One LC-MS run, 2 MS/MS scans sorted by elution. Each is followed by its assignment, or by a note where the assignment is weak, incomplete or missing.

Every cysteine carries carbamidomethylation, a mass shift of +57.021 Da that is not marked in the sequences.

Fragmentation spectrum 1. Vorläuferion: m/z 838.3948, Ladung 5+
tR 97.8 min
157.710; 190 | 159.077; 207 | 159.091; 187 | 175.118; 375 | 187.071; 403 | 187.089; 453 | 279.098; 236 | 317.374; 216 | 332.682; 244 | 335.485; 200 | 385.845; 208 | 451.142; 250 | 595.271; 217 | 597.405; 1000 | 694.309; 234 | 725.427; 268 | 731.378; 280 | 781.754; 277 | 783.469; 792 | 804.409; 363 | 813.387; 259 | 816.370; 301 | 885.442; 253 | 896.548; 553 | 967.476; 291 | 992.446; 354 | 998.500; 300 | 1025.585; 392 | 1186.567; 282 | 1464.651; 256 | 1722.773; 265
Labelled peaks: nothing assigned
Peptide call: not identified

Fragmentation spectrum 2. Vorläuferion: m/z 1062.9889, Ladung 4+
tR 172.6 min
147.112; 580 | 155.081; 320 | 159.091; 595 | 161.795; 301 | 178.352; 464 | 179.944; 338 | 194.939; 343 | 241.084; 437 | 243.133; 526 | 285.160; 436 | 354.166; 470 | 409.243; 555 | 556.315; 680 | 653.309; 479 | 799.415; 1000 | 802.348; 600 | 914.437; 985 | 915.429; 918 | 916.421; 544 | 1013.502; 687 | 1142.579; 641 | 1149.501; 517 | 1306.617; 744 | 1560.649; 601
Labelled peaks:
* 147.112 = y1 +K
* 409.243 = y3 +YV
* 556.315 = y4 +F
* 799.415 = y6 +GW
* 914.437 = y7 +D
* 1013.502 = y8 +V
* 653.309 = y10++ +YE
* 915.429 = b8
* 1560.649 = b15
* 243.133 = int(EL)
* 159.091 = imm(W)
Peptide call: FGTALYDFTAGGDDELNLTAEEELEIEYEVDGWFYVK, probability 0.90
Modifications: none
Elemental formula: C195H274N40O67
Calculated mass: 4247.9263 Da
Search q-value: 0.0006

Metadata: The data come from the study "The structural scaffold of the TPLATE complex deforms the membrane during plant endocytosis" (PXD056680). Organism of origin: Arabidopsis thaliana. Purified TPLATE complex crosslinked with DSSO in solution, reduced, alkylated, Trypsin/LysC digested; nanoLC on 50 cm μPAC C18 column, Orbitrap Fusion Lumos data-dependent acquisition with stepped HCD. Digest: trypsin.